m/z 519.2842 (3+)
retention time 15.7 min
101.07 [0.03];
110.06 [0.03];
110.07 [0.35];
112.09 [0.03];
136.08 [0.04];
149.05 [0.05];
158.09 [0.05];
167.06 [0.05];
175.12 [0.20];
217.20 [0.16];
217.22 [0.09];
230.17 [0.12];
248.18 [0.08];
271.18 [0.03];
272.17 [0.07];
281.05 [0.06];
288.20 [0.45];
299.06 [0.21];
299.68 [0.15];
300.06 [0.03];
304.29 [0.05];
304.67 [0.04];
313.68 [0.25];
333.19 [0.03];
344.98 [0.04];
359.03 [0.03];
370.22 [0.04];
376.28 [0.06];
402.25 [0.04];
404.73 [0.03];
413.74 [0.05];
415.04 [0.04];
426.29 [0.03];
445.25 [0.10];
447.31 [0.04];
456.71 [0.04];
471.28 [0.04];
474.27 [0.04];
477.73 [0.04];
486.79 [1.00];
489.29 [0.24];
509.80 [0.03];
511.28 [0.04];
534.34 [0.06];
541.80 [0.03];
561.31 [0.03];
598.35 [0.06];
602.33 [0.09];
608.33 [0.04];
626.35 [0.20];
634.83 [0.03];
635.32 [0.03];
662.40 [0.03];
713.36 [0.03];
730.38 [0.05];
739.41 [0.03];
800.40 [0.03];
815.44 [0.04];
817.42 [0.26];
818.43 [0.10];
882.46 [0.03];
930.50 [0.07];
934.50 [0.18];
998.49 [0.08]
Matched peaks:
101.07 imm. Q
110.07 imm. H
112.09 imm. R-NH3
158.09 y1-NH3+
175.12 y1+
230.17 intact tag
271.18 y2-NH3+
288.20 y2+
304.67 b4-H2O++
313.68 b4++
370.22 b5++
402.25 b2+
404.73 b6-H2O++
413.74 b6++
471.28 b3-H2O+
474.27 y4+
489.29 b3+
541.80 b8++
598.35 a4+
602.33 y5+
608.33 b4-H2O+
626.35 b4+
634.83 b10++
713.36 y6-NH3+
730.38 y6+
800.40 y7-NH3+
817.42 y7+
930.50 y8+
Proposed sequence: [+229.1629]-TASHLSQQADLR
Assignment confidence: 0.99
Other candidates: none
PTMs: a TMT 6/10/11-plex tag on the N-terminus | Chemical formula: C62[13C]4H111N20[15N]O22 | Precursor mass error: -0.6 ppm | Backbone bonds with an ion: 9 of 11 | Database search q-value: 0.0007 | Protein: Dolichyl-diphosphooligosaccharide--protein glycosyltransferase subunit 2 (Rpn2, P25235) | Location: 167-178 | Taxon: Rattus norvegicus | Peptide ends: one end was not made by the enzyme | Residues whose order the peaks leave open: T1-A2, A9-D10

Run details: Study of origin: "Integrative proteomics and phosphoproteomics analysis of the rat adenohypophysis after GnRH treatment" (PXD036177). The origin of the sample is Rattus norvegicus. The sample: material: adenohypophysis; multiplexed conditions: negative control and GnRH (gonadorelin) treated. The proteins underwent trypsin digestion. MS/MS on Q Exactive HF, fragmentation by HCD.